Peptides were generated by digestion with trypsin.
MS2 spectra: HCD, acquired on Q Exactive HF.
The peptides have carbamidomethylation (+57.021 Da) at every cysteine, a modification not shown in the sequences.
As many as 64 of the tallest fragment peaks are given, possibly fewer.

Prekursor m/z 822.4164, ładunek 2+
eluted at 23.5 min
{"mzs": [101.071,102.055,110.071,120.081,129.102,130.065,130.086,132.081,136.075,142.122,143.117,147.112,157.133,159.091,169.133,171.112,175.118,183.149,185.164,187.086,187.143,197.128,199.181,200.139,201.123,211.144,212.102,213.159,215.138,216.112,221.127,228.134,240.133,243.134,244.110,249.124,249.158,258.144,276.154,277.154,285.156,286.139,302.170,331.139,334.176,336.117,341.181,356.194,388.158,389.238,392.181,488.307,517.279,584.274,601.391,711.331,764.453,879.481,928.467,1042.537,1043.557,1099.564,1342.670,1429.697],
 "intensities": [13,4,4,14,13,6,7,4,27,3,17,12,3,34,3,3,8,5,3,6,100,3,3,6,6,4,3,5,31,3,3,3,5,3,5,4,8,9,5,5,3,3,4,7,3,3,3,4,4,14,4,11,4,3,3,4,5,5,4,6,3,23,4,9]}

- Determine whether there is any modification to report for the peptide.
  No, none to report.

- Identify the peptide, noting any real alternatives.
  TLSGWGYDYLVLEK [99%]

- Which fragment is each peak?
  y1 = 147.11 | y2 = 276.15 | y3 = 389.24 | y4 = 488.31 | y5 = 601.39 | y6 = 764.45 | y7 = 879.48 | y8 = 1042.54 | y9 = 1099.56 | y11 = 1342.67 | y12 = 1429.70 | b2 = 215.14 | b3 = 302.17 | y1-H2O = 129.10 | y1-NH3 = 130.09 | y2-H2O = 258.14 | b2-H2O = 197.13 | b4-H2O = 341.18 | a2 = 187.14 | int. LV-CO = 185.16 | int. LS = 201.12 | int. LV = 213.16 | int. LE = 243.13 | int. YL-CO = 249.16 | int. YL = 277.15 | int. SGW = 331.14 | int. GYD = 336.12 | int. SGWG = 388.16 | int. DYL = 392.18 | E immonium = 102.06 | Y immonium = 136.08 | W immonium = 159.09

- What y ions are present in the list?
  y1, y2, y3, y4, y5, y6, y7, y8, y9, y11 and y12.

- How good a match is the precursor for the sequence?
  Calculated m/z 822.4194 implies an error of -3.7 ppm.

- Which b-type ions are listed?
  b2 and b3.

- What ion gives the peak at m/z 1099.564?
  The ion y9 gives the peak at m/z 1099.564; it corresponds to the last 9 residues (GYDYLVLEK), charge 1+.